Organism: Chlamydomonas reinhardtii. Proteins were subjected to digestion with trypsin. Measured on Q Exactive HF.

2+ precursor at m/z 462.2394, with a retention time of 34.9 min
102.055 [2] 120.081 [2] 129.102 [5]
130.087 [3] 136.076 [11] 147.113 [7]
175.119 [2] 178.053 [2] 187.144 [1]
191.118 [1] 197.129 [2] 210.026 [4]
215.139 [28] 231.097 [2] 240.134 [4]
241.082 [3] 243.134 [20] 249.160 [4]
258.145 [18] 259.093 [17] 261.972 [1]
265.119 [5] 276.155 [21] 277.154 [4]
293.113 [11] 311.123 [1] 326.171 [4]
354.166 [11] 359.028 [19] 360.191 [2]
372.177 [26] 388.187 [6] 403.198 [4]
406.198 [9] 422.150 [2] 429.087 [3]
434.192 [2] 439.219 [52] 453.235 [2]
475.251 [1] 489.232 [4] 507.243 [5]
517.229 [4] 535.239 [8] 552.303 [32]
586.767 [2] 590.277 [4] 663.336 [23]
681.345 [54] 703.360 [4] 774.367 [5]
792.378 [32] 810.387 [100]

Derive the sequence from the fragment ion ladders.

Precursor m/z 462.2394, charge 2+, neutral mass 922.464 Da.

y series, read from the C-terminus, starting from water plus a proton (19.018):
y1 147.113: +128.095 = K
y2 276.155: +129.042 = E
y3 439.219: +163.064 = Y
y4 552.303: +113.084 = L/I
y5 681.345: +129.042 = E
y6 810.387: +129.042 = E
MH+ - last y ion: 113.08 = L/I

The b series is read from the N-terminus and starts from a proton (1.007):
b2 243.134: +242.127 = possibly E + L/I, or K + N
b3 372.177: +129.043 = E

The matched peptide reads IEELYEK and has a calculated mass of 922.465 Da. The steps do not tell L from I, so the letters chosen there are not shown by the ladders.

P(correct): 99%
Assignments: 147.113 = y1, 276.155 = y2, 439.219 = y3, 552.303 = y4, 681.345 = y5, 810.387 = y6, 243.134 = b2, 372.177 = b3, 129.102 = y1-H2O, 130.087 = y1-NH3, 258.145 = y2-H2O, 663.336 = y5-H2O, 792.378 = y6-H2O, 354.166 = b3-H2O, 215.139 = a2, 453.235 = precursor-H2O(2+), 231.097 = int. EE-CO, 241.082 = int. EE-H2O, 249.160 = int. LY-CO, 259.093 = int. EE, 265.119 = int. YE-CO, 277.154 = int. LY, 293.113 = int. YE, 388.187 = int. ELY-H2O, 406.198 = int. ELY, 535.239 = int. EELY, 102.055 = imm. E, 136.076 = imm. Y